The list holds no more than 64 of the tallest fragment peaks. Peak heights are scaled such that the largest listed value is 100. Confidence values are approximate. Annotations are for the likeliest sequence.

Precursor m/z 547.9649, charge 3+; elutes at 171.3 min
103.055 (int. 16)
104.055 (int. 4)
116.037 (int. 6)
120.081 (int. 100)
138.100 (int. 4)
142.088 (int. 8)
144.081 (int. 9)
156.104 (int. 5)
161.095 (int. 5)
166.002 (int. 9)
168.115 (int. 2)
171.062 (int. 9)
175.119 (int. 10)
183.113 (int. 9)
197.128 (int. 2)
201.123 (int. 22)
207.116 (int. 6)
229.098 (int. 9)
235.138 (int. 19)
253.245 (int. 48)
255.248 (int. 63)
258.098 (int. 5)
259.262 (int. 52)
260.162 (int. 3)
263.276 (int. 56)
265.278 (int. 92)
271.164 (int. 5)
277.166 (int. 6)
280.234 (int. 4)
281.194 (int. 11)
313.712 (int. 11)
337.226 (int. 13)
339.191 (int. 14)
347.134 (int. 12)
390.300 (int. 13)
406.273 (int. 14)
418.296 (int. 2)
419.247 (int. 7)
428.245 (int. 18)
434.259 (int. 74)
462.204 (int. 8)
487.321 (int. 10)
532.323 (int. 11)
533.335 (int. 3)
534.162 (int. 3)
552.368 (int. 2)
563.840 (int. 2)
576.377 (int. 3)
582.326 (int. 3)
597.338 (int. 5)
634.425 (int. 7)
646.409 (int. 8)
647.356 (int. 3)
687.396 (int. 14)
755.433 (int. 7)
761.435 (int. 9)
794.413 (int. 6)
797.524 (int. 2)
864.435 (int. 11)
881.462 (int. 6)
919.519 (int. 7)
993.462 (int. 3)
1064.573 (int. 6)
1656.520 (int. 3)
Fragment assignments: imm F at 120.081, b1 at 434.259, y7-17 at 864.435, y1 at 175.119, b4 at 761.435, b3 at 646.409, y3 at 419.247, y6 at 794.413, y7 at 881.462, imm M at 104.055, b2 at 533.335, y5 at 647.356
ID: (tmtpro)-EVLDSFLDLMR
Confidence: very strong, 98%
Elemental formula: C67[13C]7H121N15[15N]2O22S; Monoisotopic mass: 1640.8768 Da; Neutral mass: 1640.873 Da

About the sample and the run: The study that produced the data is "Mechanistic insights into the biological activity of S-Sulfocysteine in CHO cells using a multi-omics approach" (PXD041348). The sample analysed here came from Cricetulus griseus. Recorded for this sample: run type: fraction series; strain: CHO-K1 GS; material: cells; extract: tryptic peptides, high pH reversed-phase fraction; fraction: fraction 3. The enzyme used for digestion was trypsin. Spectra were acquired on timsTOF Pro.